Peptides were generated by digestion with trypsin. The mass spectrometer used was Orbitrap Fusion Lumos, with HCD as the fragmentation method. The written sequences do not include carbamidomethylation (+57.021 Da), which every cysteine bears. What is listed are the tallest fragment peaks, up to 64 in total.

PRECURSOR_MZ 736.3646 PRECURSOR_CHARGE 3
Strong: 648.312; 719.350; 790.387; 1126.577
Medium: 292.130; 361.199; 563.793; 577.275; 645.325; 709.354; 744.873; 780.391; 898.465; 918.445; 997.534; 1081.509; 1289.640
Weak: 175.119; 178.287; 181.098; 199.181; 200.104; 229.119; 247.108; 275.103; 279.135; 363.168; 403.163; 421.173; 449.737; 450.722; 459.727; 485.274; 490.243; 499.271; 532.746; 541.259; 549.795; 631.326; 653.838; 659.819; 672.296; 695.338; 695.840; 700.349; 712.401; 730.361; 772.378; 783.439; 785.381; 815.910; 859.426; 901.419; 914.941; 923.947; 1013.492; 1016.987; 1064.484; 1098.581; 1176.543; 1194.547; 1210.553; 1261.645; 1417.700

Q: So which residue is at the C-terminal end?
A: R = arginine.

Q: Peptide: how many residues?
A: It contains 19 residues.

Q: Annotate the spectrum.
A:
- y1, 175.119
- a2, 199.181
- int(QA), 200.104
- int(LD), 229.119
- int(YQ), 292.130
- y2, 361.199
- int(YQA), 363.168
- int(SEW), 403.163
- int(EYQ), 421.173
- b8 2+, 449.737
- y8-H2O 2+, 450.722
- y8 2+, 459.727
- y3, 490.243
- b9 2+, 499.271
- y9-NH3 2+, 532.746
- y9 2+, 541.259
- b10 2+, 563.793
- y4, 577.275
- b11 2+, 645.325
- y5, 648.312
- b12-H2O 2+, 700.349
- b12 2+, 709.354
- b6, 712.401
- y6, 719.350
- prec-H2O 3+, 730.361
- b13 2+, 744.873
- y7-H2O, 772.378
- b14 2+, 780.391
- b7, 783.439
- y7, 790.387
- b15 2+, 815.910
- b16 2+, 859.426
- b8, 898.465
- y8-NH3, 901.419
- b17-H2O 2+, 914.941
- y8, 918.445
- b17 2+, 923.947
- b9, 997.534
- b18 2+, 1016.987
- y9-NH3, 1064.484
- y9, 1081.509
- a10, 1098.581
- b10, 1126.577
- y10, 1210.553
- a11, 1261.645
- b11, 1289.640
- b12, 1417.700

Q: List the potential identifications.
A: LLDRVDADVEYQAAASEWR (99%)

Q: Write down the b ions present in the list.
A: b6, b7, b8, b9, b10, b11, b12, b13, b14, b15, b16, b17 and b18.

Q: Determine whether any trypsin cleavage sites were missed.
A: The missed-cleavage count is 1, with no cut after R4.

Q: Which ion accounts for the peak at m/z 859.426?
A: The peak at m/z 859.426 comes from b16 2+, that is, the first 16 residues (LLDRVDADVEYQAAAS), charge 2+.